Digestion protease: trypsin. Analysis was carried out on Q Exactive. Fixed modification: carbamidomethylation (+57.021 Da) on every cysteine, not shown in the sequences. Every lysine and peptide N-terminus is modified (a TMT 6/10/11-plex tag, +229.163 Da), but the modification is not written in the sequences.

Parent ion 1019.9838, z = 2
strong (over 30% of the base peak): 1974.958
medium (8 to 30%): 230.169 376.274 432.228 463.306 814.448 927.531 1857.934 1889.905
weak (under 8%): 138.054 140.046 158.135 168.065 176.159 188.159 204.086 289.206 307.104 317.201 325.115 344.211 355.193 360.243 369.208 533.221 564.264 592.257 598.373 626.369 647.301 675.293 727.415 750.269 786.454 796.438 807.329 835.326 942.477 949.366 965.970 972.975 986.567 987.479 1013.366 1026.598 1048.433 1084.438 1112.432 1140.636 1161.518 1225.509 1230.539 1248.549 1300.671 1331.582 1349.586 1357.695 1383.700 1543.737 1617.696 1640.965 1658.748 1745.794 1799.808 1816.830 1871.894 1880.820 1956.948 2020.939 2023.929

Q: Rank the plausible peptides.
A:
1. SDCM[+15.9949]CNVLSTYSK [very high, 99%]

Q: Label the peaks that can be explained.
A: 230.169 is whole tag; 289.206 is a1; 317.201 is b1; 376.274 is y1; 432.228 is b2; 463.306 is y2; 564.264 is a3; 592.257 is b3; 626.369 is y3; 675.293 is b4-CH4SO; 727.415 is y4; 796.438 is y5-H2O; 814.448 is y5; 835.326 is b5-CH4SO; 927.531 is y6; 949.366 is b6-CH4SO; 1013.366 is b6; 1026.598 is y7; 1048.433 is b7-CH4SO; 1084.438 is a7; 1112.432 is b7; 1140.636 is y8; 1161.518 is b8-CH4SO; 1225.509 is b8; 1248.549 is b9-CH4SO; 1300.671 is y9; 1383.700 is y10-CH4SO; 1543.737 is y11-CH4SO